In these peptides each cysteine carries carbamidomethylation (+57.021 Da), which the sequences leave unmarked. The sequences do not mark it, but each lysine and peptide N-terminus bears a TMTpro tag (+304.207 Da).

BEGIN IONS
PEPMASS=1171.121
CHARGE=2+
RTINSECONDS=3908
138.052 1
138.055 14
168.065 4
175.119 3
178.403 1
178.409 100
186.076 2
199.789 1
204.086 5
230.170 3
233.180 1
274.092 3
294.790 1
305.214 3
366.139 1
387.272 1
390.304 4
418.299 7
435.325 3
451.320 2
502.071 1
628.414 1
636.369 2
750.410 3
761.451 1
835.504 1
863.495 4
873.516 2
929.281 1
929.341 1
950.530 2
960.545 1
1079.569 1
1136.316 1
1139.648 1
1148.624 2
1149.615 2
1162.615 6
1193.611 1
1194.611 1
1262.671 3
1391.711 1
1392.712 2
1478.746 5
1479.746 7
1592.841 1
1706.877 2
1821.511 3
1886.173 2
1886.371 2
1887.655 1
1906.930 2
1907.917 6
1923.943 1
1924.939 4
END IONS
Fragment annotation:
175.12 y(1)
387.27 y(3)
628.41 y(5)
873.52 y(8)
960.55 y(9)
1148.62 y(11)
1262.67 y(12)
1391.71 y(13)
1478.75 y(14)
1923.94 y(17)
418.30 b(1)
636.37 b(2)
750.41 b(3)
863.50 b(4)
950.53 b(5)
1079.57 b(6)
1193.61 b(7)
1906.93 y(17)-NH3
390.30 a(1)
835.50 a(4)
1162.62 precursor-NH3 2+
305.21 intact tag
1194.61 b(7) isotope
1392.71 y(13) isotope
1479.75 y(14) isotope
Top candidate: IW[Dioxidation]NLSENSTSGSTQLVLR, probable, 90%
Modified residues: dioxidation on W2
Monoisotopic mass: 2340.2246 Da
Bonds covered: 12 of 17
Taxon: Homo sapiens
Precursor neutral mass: 2340.227 Da
Order not shown by the fragments: S8-T9, G11-T13, Q14-L15, V16-L17

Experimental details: Sample origin: Homo sapiens. Recorded for this sample: strain: HCT116; material: cell lysate; extract: soluble fraction after 48-58 °C heat gradient; multiplexed treatments: water control, O-acetyl-ADP-ribose, ADP-ribose, nicotinamide, NAD, AMP (1 mM each). Digestion enzyme: trypsin. Mass spectrometer Orbitrap Fusion Lumos, fragmentation HCD.